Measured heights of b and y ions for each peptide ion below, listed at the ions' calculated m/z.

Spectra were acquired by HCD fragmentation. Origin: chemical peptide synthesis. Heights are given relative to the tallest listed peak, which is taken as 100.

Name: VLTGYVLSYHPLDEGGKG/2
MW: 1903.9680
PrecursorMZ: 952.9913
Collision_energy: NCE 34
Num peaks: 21
204.134 6 y2
213.160 38 b2
261.156 4 y3
314.207 5 b3
318.177 14 y4
371.229 6 b4
447.220 14 y5
534.292 22 b5
562.247 12 y6
633.361 6 b6
675.331 8 y7
772.384 100 y8
796.391 4 y15++
846.915 7 y16++
909.442 29 y9
1072.506 15 y10
1159.538 38 y11
1272.622 40 y12
1371.690 20 y13
1534.754 6 y14
1591.775 8 y15

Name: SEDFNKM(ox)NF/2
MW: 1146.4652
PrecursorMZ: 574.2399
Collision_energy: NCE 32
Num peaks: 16
166.086 23 y1
217.082 100 b2
280.129 10 y2
332.109 63 b3
408.689 1 y6++
427.165 12 y3
434.679 2 b7++
479.177 4 b4
555.260 19 y4
593.220 6 b5
669.302 28 y5
721.315 10 b6
816.371 17 y6
868.351 20 b7
931.398 39 y7
982.393 9 b8

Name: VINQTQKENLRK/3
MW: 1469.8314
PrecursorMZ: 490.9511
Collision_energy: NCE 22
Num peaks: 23
147.113 1 y1
213.160 16 b2
265.674 1 y4++
303.214 1 y2
327.203 1 b3
330.195 1 y5++
394.243 1 y6++
406.735 1 b7++
416.298 1 y3
455.261 1 b4
458.272 5 y7++
471.256 1 b8++
508.796 5 y8++
528.278 1 b9++
530.341 1 y4
556.309 1 b5
572.825 5 y9++
629.847 100 y10++
659.383 1 y5
662.870 1 b11++
684.367 1 b6
686.389 17 y11++
787.478 1 y6

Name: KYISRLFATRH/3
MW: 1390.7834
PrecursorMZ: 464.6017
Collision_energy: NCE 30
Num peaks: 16
156.077 7 y1
292.166 2 b2
324.695 1 b5++
381.237 1 b6++
405.250 1 b3
450.762 1 y7++
454.771 1 b7++
484.263 2 y4
490.290 1 b8++
494.278 9 y8++
540.814 1 b9++
550.820 54 y9++
618.864 1 b10++
631.331 2 y5
632.352 100 y10++
744.415 1 y6

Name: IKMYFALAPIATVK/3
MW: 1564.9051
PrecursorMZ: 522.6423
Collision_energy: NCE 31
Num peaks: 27
147.113 4 y1
242.186 2 b2
246.181 2 y2
266.179 1 y5++
314.705 63 y6++
342.183 1 b5++
347.229 7 y3
350.224 7 y7++
373.227 1 b3
377.701 2 b6++
418.266 16 y4
434.243 1 b7++
469.762 1 b8++
518.288 1 b9++
531.350 11 y5
536.290 1 b4
628.403 100 y6
683.359 3 b5
699.440 24 y7
726.918 1 y13++
754.396 29 b6
812.524 7 y8
867.480 15 b7
883.561 2 y9
938.517 4 b8
1030.630 1 y10
1148.654 1 b10

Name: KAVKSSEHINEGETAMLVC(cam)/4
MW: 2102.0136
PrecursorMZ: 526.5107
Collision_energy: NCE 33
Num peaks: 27
172.116 1 b5+++
179.048 100 y1
200.139 1 b2
201.127 1 b6+++
278.117 18 y2
299.208 3 b3
391.201 1 y3
408.551 1 b11+++
427.303 1 b4
427.558 1 b12+++
434.238 1 b8++
470.572 1 b13+++
490.780 1 b9++
504.255 2 b14+++
527.934 1 b15+++
547.801 2 b10++
612.323 3 b11++
640.833 4 b12++
705.355 8 b13++
730.409 1 b7
755.878 10 b14++
791.397 38 b15++
856.917 14 b16++
867.468 1 b8
913.459 4 b17++
980.552 2 b9
1094.595 1 b10